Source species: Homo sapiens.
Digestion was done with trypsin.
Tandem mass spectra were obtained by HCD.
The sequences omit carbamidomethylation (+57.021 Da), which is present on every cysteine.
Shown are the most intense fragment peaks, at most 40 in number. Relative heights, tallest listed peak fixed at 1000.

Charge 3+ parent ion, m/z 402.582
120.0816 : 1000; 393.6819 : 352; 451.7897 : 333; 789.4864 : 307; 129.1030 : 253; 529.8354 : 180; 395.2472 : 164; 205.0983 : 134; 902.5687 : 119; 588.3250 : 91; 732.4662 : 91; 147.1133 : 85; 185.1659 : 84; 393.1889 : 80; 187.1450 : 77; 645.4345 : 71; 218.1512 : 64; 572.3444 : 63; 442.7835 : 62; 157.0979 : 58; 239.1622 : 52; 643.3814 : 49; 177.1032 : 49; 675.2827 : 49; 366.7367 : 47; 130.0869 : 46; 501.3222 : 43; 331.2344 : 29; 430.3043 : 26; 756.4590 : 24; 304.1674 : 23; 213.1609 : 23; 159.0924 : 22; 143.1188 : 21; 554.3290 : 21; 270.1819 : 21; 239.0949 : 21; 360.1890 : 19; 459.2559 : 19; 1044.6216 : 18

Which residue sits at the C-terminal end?
Lysine (K)

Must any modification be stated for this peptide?
No, nothing to report.

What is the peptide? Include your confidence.
FGVLGSSKVLAK, 0.99

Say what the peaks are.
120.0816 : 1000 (immonium F); 393.6819 : 352 (?); 451.7897 : 333 (y9^2+); 789.4864 : 307 (y8); 129.1030 : 253 (y1-H2O); 529.8354 : 180 (y11^2+); 395.2472 : 164 (y8^2+); 205.0983 : 134 (b2); 902.5687 : 119 (y9); 588.3250 : 91 (?); 732.4662 : 91 (y7); 147.1133 : 85 (y1); 185.1659 : 84 (int VL-CO); 393.1889 : 80 (?); 187.1450 : 77 (?); 645.4345 : 71 (y6); 218.1512 : 64 (y2); 572.3444 : 63 (?); 442.7835 : 62 (y9-H2O^2+); 157.0979 : 58 (int GV); 239.1622 : 52 (?); 643.3814 : 49 (?); 177.1032 : 49 (a2); 675.2827 : 49 (?); 366.7367 : 47 (y7^2+); 130.0869 : 46 (y1-NH3); 501.3222 : 43 (y10^2+); 331.2344 : 29 (y3); 430.3043 : 26 (y4); 756.4590 : 24 (?); 304.1674 : 23 (b3); 213.1609 : 23 (int VL); 159.0924 : 22 (?); 143.1188 : 21 (?); 554.3290 : 21 (?); 270.1819 : 21 (int GVL); 239.0949 : 21 (?); 360.1890 : 19 (int GSSK); 459.2559 : 19 (?); 1044.6216 : 18 (?)

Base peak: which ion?
The signal at m/z 120.0816 corresponds to immonium F, namely the immonium ion of phenylalanine.

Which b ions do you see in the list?
b2 and b3.

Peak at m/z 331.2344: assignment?
Peak m/z 331.2344 -> y3: the last 3 residues (LAK), charge 1+.